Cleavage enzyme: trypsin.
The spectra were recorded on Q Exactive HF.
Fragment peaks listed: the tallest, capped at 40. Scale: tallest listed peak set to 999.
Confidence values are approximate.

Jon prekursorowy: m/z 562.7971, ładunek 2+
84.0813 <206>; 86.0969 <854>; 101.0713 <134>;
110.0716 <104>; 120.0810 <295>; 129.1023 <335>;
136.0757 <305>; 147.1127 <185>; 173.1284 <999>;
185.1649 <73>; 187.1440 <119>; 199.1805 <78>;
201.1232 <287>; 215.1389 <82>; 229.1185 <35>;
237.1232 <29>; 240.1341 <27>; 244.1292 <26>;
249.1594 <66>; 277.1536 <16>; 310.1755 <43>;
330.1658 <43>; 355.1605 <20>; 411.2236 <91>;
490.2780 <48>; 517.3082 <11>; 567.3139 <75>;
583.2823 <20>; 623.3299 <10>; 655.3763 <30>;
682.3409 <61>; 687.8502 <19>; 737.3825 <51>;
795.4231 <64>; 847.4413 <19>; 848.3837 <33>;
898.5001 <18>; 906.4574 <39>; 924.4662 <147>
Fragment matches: 84.0813 is imm(K-NH3), 86.0969 is imm(L/I), 129.1023 is y1-H2O, 136.0757 is imm(Y), 147.1127 is y1, 173.1284 is a2, 201.1232 is b2, 229.1185 is int(VE), 310.1755 is y2, 330.1658 is b3, 567.3139 is y5, 682.3409 is y6, 795.4231 is y7, 906.4574 is y8-H2O, 924.4662 is y8
Top candidate: TVEIDGTVYK, 50% / TVEIDGVTYK, 40%